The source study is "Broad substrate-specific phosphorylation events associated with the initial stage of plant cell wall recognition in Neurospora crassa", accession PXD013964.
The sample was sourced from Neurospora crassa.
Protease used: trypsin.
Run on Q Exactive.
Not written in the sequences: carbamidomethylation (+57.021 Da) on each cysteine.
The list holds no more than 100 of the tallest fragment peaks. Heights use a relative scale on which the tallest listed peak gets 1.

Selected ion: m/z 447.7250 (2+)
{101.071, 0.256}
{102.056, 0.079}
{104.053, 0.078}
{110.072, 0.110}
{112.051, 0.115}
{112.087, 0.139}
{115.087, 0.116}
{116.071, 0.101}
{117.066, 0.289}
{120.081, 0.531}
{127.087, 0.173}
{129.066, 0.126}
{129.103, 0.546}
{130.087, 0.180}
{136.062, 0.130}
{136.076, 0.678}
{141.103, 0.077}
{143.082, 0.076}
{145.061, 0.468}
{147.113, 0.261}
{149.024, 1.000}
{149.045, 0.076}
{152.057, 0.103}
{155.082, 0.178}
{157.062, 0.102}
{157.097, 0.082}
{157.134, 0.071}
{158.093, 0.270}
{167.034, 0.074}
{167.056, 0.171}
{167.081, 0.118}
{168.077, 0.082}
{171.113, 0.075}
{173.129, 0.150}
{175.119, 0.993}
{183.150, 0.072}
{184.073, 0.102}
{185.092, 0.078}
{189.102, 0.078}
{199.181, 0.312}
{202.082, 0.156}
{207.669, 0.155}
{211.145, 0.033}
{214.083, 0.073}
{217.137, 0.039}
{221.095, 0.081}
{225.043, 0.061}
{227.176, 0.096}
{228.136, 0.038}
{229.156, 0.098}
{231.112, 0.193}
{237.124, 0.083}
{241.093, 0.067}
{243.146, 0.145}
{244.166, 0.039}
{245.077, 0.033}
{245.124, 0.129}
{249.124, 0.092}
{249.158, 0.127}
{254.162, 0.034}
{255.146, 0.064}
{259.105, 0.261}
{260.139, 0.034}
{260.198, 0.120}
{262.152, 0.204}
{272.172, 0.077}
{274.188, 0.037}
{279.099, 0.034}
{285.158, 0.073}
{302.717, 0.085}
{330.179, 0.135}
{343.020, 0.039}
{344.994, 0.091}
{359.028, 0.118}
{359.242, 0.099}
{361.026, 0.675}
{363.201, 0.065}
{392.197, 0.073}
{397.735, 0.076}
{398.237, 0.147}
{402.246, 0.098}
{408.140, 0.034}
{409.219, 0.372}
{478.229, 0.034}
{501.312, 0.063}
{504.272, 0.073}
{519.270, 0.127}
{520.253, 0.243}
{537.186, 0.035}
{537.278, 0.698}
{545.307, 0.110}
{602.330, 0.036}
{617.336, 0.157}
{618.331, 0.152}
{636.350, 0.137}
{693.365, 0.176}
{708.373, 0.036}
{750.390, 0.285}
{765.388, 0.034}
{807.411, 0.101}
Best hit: SGGGVQFSR
Estimated confidence: high, 99%
Alternative assignments: none
Modified residues: none
Formula: C37H59N13O13
Precursor mass error: -0.1 ppm
Matched intensity: 40%
Cleavages seen: 8 of 8
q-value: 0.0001
Protein: Ribosomal eL28/Mak16 domain-containing protein (NCU06210, Q7SBB3)
Protein positions: 27-35
Organism: Neurospora crassa
Neutral mass: 893.435 Da
Interpreted peaks: 101.071: imm. Q; 112.087: imm. R-NH3; 117.066: a2; 120.081: imm. F; 145.061: b2; 158.093: y1-NH3; 175.119: y1; 184.073: b3-H2O; 202.082: b3; 241.093: b4-H2O; 245.124: y2-NH3; 259.105: b4; 260.139: y4-H2O++; 262.152: y2; 285.158: internal-GVQ; 392.197: y3-NH3; 409.219: y3; 519.270: y4-H2O; 520.253: y4-NH3; 537.278: y4; 618.331: y5-H2O; 636.350: y5; 693.365: y6; 750.390: y7; 807.411: y8